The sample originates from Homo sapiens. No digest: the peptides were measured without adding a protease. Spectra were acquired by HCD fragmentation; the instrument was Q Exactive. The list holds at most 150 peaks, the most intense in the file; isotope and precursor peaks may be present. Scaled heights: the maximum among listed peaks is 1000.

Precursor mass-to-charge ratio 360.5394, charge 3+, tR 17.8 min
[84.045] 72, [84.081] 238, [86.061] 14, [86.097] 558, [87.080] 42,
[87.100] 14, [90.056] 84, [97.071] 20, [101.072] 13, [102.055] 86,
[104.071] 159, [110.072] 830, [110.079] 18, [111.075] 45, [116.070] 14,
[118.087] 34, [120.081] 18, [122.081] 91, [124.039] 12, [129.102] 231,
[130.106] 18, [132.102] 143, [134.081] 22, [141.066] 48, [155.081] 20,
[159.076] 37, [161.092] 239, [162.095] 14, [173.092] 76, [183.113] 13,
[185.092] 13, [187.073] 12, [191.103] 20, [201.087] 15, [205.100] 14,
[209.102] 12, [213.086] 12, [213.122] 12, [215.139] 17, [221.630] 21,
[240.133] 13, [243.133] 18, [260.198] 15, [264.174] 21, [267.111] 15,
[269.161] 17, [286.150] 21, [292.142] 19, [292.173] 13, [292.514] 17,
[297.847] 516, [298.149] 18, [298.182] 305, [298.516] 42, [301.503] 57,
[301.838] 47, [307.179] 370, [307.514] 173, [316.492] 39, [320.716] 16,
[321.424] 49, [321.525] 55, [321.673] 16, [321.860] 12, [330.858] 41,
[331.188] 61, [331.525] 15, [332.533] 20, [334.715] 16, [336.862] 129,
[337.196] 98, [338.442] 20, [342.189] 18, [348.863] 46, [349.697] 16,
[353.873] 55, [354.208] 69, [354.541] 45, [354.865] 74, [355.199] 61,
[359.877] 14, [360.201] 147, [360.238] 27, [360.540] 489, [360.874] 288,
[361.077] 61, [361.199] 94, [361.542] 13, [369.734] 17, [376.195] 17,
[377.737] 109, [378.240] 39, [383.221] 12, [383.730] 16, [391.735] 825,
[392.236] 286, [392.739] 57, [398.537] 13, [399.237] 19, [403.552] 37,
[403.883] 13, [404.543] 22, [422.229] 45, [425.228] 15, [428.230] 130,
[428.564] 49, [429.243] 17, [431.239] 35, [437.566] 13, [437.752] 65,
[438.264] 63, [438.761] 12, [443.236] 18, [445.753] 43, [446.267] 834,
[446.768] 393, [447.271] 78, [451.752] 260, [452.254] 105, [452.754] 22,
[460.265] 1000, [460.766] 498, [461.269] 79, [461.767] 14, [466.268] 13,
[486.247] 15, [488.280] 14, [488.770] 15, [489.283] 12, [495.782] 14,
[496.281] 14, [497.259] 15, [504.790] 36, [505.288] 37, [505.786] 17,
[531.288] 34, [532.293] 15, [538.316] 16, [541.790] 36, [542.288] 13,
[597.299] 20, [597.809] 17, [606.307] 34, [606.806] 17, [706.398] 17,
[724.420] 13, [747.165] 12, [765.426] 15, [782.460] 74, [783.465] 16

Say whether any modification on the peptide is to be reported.
No reportable modification.

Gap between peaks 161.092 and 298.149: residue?
Observed difference: 137.057. Matching residue: histidine (H). Residue mass: 137.059.

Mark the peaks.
{"84.045": "imm(E-H2O)", "86.097": "imm(L/I)", "87.100": "imm(L/I) M+1", "90.056": "y_1", "102.055": "imm(E)", "110.072": "imm(H)", "111.075": "imm(H) M+1", "161.092": "y_2", "162.095": "y_2 M+1", "209.102": "int HA", "221.630": "b_3++", "286.150": "b_2", "298.149": "y_3", "334.715": "b_5++", "354.865": "prec-NH3+++", "355.199": "prec-NH3+++ M+1", "360.540": "prec+++", "360.874": "prec+++ M+1", "383.221": "b_6-NH3++", "391.735": "b_6++", "392.236": "b_6++ M+1", "392.739": "b_6++ M+2", "399.237": "int ERI", "425.228": "b_3-NH3", "451.752": "b_7-NH3++", "452.254": "b_7-NH3++ M+1", "452.754": "b_7-NH3++ M+2", "460.265": "b_7++", "460.766": "b_7++ M+1", "461.269": "b_7++ M+2", "461.767": "b_7++ M+3", "495.782": "b_8++", "496.281": "b_8++ M+1", "538.316": "b_4-NH3", "765.426": "b_6-NH3", "782.460": "b_6", "783.465": "b_6 M+1"}

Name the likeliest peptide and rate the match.
RERIINHAA (confidence 98%)

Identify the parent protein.
Endoplasmic reticulum-Golgi intermediate compartment protein 2 (ERGIC2, Q96RQ1), residues 275 to 283.